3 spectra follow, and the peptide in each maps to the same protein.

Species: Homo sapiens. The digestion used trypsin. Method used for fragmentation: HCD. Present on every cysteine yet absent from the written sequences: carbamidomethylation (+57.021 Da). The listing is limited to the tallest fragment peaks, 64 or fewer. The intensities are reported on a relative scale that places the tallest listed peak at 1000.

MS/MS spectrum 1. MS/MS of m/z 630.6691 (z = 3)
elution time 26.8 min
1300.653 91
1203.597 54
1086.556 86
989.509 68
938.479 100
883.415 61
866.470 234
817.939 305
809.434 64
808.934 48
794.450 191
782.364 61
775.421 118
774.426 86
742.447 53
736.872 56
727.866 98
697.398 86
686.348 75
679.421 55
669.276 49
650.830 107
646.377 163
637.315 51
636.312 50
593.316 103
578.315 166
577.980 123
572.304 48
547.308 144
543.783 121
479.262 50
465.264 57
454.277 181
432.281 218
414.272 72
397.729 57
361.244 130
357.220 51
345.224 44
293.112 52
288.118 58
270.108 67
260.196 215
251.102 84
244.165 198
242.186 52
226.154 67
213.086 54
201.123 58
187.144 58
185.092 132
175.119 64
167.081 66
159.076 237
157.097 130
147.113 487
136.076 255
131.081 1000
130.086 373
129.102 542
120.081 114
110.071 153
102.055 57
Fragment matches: 147.113 y1 +K; 260.196 y2 +L; 361.244 y3 +T; 432.281 y4 +A; 547.308 y5 +D; 646.377 y6 +V; 775.421 y7 +E; 938.479 y8 +Y; 774.426 y13 2+; 817.939 y14 2+ +S; 866.470 y15 2+ +P; 577.980 y15 3+; 159.076 b2 +SA; 129.102 y1-H2O; 130.086 y1-NH3; 242.186 y2-H2O; 414.272 y4-H2O; 808.934 y14-H2O 2+; 809.434 y14-NH3 2+; 131.081 a2; 157.097 PS-CO internal; 167.081 PS-H2O internal; 185.092 PS internal; 201.123 SL internal; 226.154 PK internal; 270.108 DAT-H2O internal; 288.118 DAT internal; 293.112 YE internal; 454.277 PSLR internal; 679.421 PSLRPK internal; 102.055 imm(E); 136.076 imm(Y); 578.315 y15 3+ isotope
Sequences that fit:
  SAPSLRPKDYEVDATLK - 99%

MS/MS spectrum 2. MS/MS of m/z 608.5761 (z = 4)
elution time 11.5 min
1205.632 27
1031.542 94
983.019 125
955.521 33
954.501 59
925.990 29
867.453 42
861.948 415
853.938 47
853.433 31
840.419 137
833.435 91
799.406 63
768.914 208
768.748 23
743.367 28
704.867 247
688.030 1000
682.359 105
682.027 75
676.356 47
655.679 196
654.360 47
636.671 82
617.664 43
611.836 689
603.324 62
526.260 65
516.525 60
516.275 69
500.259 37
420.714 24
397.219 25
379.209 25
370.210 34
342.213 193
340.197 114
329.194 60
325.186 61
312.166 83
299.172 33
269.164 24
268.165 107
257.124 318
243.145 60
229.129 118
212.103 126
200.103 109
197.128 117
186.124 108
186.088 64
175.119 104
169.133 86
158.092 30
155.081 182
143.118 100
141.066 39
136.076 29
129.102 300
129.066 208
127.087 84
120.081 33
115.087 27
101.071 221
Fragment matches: 175.119 y1 +R; 329.194 y3 +PG; 500.259 y5 +GN; 799.406 y8 +GEI; 611.836 y12 2+; 676.356 y13 2+ +E; 704.867 y14 2+ +G; 768.914 y15 2+ +K; 833.435 y16 2+ +E; 861.948 y17 2+ +G; 925.990 y18 2+ +K; 617.664 y18 3+; 954.501 y19 2+ +G; 636.671 y19 3+; 983.019 y20 2+ +G; 655.679 y20 3+; 1031.542 y21 2+ +P; 688.030 y21 3+; 129.066 b2 +GA; 200.103 b3 +A; 257.124 b4 +G; 370.210 b5 +I; 158.092 y1-NH3; 312.166 y3-NH3; 1205.632 y12-NH3; 603.324 y12-NH3 2+; 853.433 y17-NH3 2+; 101.071 a2; 229.129 a4; 342.213 a5; 127.087 PG-CO internal; 155.081 PG internal; 186.124 GK internal; 212.103 NP internal; 243.145 GGK internal; 268.165 GIP internal; 325.186 GIPG internal; 340.197 PGGK internal; 397.219 PGGKG internal; 526.260 PGGKGE internal; 853.938 y17-NH3 2+ isotope
Sequences that fit:
  GAAGIPGGKGEKGEPGLRGEIGNPGR - 99%

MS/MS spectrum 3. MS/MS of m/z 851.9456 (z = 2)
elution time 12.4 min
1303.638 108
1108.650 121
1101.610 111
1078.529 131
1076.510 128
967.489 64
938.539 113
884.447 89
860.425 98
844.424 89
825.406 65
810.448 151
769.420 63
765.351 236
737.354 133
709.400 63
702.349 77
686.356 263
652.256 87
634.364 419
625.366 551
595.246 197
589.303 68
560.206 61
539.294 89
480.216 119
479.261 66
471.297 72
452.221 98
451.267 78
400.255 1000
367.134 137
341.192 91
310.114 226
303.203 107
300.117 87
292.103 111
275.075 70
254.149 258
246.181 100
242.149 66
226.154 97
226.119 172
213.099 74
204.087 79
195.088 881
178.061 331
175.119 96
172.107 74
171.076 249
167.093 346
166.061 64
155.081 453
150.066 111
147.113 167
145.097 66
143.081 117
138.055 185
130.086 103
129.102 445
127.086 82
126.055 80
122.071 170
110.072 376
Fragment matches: 147.113 y1 +K; 246.181 y2 +V; 303.203 y3 +G; 400.255 y4 +P; 625.366 y7 +PGA; 810.448 y9 +GQ; 938.539 y10 +K; 1108.650 y12 +GL; 195.088 b2 +GH; 310.114 b3 +N(+0.98); 367.134 b4 +G; 480.216 b5 +L; 595.246 b6 +D; 765.351 b8 +GL; 1078.529 b11 +KGQ; 1303.638 b14 +PGA; 129.102 y1-H2O; 130.086 y1-NH3; 292.103 b3-H2O; 167.093 a2; 452.221 a5; 737.354 a8; 127.086 PG-CO internal; 155.081 PG internal; 226.119 QP internal; 254.149 PGV internal; 479.261 PGAPGV internal; 110.072 imm(H)
Sequences that fit:
  GHN(+0.98)GLDGLKGQPGAPGVK - 99%

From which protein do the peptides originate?
Collagen alpha-2(I) chain (COL1A2, P08123).

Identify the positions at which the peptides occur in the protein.
GHNGLDGLKGQPGAPGVK (181-198), GAAGIPGGKGEKGEPGLRGEIGNPGR (646-671), SAPSLRPKDYEVDATLK (1124-1140).

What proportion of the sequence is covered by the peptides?
4% (61 of 1366 residues).